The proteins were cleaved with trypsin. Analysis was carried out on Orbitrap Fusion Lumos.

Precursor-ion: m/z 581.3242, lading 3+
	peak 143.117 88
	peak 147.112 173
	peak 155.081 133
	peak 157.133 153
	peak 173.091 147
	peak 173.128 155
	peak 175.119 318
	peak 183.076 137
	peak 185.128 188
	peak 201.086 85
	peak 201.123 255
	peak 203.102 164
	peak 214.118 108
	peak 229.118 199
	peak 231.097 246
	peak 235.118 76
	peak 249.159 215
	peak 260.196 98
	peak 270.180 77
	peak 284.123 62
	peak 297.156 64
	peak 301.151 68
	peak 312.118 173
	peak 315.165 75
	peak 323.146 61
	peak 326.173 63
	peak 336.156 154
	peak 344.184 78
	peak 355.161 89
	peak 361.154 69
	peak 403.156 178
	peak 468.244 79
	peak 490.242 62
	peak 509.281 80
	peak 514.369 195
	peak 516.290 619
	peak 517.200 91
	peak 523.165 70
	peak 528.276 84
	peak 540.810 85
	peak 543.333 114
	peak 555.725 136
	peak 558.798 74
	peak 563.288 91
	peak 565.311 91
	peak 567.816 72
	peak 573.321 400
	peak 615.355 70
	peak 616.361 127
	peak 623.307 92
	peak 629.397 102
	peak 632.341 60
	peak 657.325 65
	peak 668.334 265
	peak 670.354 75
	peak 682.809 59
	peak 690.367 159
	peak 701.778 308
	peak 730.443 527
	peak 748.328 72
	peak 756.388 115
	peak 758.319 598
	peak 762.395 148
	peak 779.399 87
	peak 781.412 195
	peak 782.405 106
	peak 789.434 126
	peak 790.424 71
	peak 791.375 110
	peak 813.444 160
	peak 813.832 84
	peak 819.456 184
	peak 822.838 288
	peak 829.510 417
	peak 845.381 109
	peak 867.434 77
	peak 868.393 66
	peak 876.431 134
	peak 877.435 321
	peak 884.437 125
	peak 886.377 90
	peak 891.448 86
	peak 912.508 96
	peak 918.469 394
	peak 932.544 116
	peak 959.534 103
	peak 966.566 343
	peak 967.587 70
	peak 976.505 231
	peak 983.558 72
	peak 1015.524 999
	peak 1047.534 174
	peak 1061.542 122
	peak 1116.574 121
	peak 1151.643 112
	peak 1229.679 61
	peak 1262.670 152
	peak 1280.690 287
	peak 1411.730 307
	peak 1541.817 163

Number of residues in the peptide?
Residues: 16.

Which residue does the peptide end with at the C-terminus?
Arginine, written R.

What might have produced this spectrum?
LSNVVLTPHISSATFR
Confidence: high, 99%

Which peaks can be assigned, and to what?
173.13 → a2
175.12 → y1
201.12 → b2
297.16 → b3-H2O
301.15 → SNV internal
315.17 → b3
558.80 → y10^2
563.29 → y5-H2O
668.33 → y6
781.41 → y7
918.47 → y8
1015.52 → y9
1116.57 → y10
1229.68 → y11
1541.82 → y14
Probably mixed in: EAEMEANHVTDLIIR, charge 3, m/z 580.96; its peaks: b2 201.09, y4 514.37, y5 629.40, y6 730.44, y7 829.51, y8 966.57, y10 1151.64, y11 1280.69, y12 1411.73